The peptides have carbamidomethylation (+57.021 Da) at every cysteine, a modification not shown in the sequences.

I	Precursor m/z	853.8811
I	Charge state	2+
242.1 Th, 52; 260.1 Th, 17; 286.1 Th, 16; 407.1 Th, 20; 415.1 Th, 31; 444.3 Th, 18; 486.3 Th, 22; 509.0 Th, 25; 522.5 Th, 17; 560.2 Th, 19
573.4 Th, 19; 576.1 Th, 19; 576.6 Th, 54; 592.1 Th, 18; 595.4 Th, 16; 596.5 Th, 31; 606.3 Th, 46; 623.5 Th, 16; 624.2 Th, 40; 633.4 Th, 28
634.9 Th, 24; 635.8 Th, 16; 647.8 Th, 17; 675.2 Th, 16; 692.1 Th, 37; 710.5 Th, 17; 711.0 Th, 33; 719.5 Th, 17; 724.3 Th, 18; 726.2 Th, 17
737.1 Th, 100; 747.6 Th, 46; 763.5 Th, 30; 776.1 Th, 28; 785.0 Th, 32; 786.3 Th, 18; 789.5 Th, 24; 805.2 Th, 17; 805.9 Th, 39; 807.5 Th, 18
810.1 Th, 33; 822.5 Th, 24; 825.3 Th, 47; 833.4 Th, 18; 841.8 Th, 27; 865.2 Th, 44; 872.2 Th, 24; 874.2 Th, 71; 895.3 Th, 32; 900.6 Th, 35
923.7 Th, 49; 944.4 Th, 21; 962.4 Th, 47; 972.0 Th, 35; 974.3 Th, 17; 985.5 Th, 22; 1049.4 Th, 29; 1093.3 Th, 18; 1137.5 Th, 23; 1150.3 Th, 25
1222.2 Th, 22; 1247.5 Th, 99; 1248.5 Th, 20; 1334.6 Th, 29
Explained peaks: 606.3 is y5, 719.5 is y6 +L, 833.4 is y7 +N, 962.4 is y8 +E, 1093.3 is y9 +M, 1150.3 is y10 +G, 1247.5 is y11 +P, 624.2 is y11^2, 1334.6 is y12 +S, 724.3 is y13^2 +L, 260.1 is b3 +DSG, 874.2 is b9, 944.4 is y8-H2O, 242.1 is b3-H2O, 1248.5 is y11 isotope
Leading candidate: DSGLSPGMENLSDQEK (high, 99%)
Mods: none
Elemental formula: C68H111N19O30S
Calculated monoisotopic mass: 1705.7465 Da
Error: +0.7 ppm
Intensity explained: 28%
Protein match: Phospholipid/glycerol acyltransferase (Tery_3697, Q10YB7)
Protein positions: 229-244
Stretches of unproven order: D1-G3, S12-K16

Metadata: Derived from Trichodesmium erythraeum IMS101. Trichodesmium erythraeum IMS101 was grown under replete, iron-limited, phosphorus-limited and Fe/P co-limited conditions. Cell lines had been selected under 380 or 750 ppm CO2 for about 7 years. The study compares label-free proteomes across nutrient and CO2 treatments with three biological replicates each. Sample conditions: strain: IMS101. The peptides come from proteins digested with trypsin. The instrument used was Orbitrap Fusion. Fragments were measured at unit resolution, so match them within 0.5 m/z.